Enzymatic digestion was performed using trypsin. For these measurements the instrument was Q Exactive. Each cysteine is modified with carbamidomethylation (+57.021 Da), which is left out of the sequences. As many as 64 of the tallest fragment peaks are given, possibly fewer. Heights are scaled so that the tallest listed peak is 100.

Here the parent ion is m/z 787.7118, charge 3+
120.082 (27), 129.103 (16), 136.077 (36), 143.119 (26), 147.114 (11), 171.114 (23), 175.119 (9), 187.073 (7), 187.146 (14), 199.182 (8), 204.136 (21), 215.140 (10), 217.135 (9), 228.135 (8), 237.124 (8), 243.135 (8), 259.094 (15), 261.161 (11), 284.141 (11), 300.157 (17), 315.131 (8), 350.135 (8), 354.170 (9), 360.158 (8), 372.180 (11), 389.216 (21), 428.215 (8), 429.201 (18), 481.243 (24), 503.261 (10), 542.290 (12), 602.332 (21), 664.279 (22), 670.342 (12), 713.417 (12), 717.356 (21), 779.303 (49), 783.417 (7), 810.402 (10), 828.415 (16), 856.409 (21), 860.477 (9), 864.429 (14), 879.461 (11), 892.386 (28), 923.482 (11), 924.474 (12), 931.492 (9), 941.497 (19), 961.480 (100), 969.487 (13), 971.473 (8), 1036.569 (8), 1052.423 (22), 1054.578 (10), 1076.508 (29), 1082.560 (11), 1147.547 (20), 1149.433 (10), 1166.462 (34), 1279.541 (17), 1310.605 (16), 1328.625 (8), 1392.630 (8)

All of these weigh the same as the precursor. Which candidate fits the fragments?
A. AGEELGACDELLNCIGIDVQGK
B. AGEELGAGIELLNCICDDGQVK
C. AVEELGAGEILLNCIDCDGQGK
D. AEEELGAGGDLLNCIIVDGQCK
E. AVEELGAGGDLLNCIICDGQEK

The answer is C, AVEELGAGEILLNCIDCDGQGK. Tally of matched b and y ions: 2 for A, 1 for B, 17 for C, 1 for D and 6 for E.

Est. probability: 0.99
Ions assigned:
y1-18	129.10
a2	143.12
y1	147.11
b2	171.11
y2	204.14
b3	300.16
internal GAGE	315.13
internal EEL-18	354.17
internal EEL	372.18
y4	389.22
b4	429.20
b5	542.29
y6	664.28
b7	670.34
y7	779.30
a9	828.42
b9	856.41
y8	892.39
a10	941.50
b10	969.49
y9	1052.42
y10-17	1149.43
y10	1166.46
y11	1279.54
y12	1392.63